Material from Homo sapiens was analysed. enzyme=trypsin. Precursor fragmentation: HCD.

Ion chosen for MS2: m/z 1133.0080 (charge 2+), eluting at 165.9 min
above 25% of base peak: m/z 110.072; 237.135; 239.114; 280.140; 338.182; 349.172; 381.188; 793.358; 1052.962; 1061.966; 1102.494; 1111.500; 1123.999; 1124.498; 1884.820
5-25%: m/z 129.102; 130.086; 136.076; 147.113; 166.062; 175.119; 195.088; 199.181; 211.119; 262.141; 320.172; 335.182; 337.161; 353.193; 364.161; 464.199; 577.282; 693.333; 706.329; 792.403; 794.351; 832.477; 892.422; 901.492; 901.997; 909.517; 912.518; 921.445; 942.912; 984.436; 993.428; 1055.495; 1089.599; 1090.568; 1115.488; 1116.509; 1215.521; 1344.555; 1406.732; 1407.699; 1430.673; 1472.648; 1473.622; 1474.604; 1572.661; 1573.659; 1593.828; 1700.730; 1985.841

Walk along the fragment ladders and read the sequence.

The neutral mass calculated from the precursor m/z 1133.0080 and charge 2+ is 2264.001 Da.

y ladder, read from the C-terminal end, beginning with water plus a proton (19.018):
y1 147.113: +128.095 = K
y2 262.141: +115.028 = D
y3 349.172: +87.031 = S
y4 464.199: +115.027 = D
y5 577.282: +113.083 = L/I
y6 706.329: +129.047 = E
y7 793.358: +87.029 = S
y8 892.422: +99.064 = V
y9 1055.495: +163.073 = Y
y10 1215.521: +160.026 = C(+57.02)
y11 1344.555: +129.034 = E
y13 1572.661: +228.106 = a gap consistent with D + L/I, or E + V, or M + P
y(n) 1700.730: +128.069 = a gap consistent with Q, or A + G
y(n) 1884.820: +184.090 = a gap consistent with P + S
Delta (MH+ - last y): 380.19 = a stretch that the mass alone does not identify

b ions, from the N-terminus, starting at a proton (1.007):
b(n) 280.140: +279.133 = a stretch that the mass alone does not identify
b(n) 381.188: +101.048 = T
b(n) 693.333: +312.145 = a stretch that the mass alone does not identify
b(n) 792.403: +99.070 = V
b(n) 921.445: +129.042 = E
b(n) 1472.648: +551.203 = a stretch that the mass alone does not identify

Together the steps give [279.133 Da]T[184.090 Da][128.069 Da]VEEC(cam)YVSELDSDK, with each open stretch written as its mass. Leu and Ile weigh the same, so both are written L.

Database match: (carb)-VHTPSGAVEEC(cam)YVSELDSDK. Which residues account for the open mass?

(carb)-VH accounts for the 279.133 gap (calc. 279.133).
PS accounts for the 184.090 gap (calc. 184.085).
GA accounts for the 128.069 gap (calc. 128.059).
The whole peptide comes to 2263.990 Da, against 2264.001 measured.

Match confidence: 99%
Assignments: 280.140 (b2) | 381.188 (b3) | 110.072 (Imm-H) | 1884.820 (y17) | 1124.498 (precursor-NH3²⁺) | 239.114 (internal-HT) | 793.358 (y7) | 1123.999 (precursor-H2O²⁺) | 349.172 (y3) | 1052.962 (y19-H2O²⁺) | 1061.966 (y19²⁺) | 353.193 (a3) | 464.199 (y4) | 577.282 (y5) | 993.428 (y18²⁺) | 129.102 (y1-H2O) | 147.113 (y1) | 1473.622 (y12) | 1215.521 (y10) | 942.912 (y17²⁺) | 892.422 (y8) | 262.141 (y2) | 706.329 (y6) | 1344.555 (y11) | 130.086 (y1-NH3) | 1055.495 (y9) | 1573.659 (y13 isotope) | 693.333 (b7) | 921.445 (b9) | 136.076 (Imm-Y) | 792.403 (b8) | 1700.730 (y15) | 1472.648 (b13) | 1572.661 (y13) | 984.436 (y18-H2O²⁺) | 211.119 (internal-HT-CO)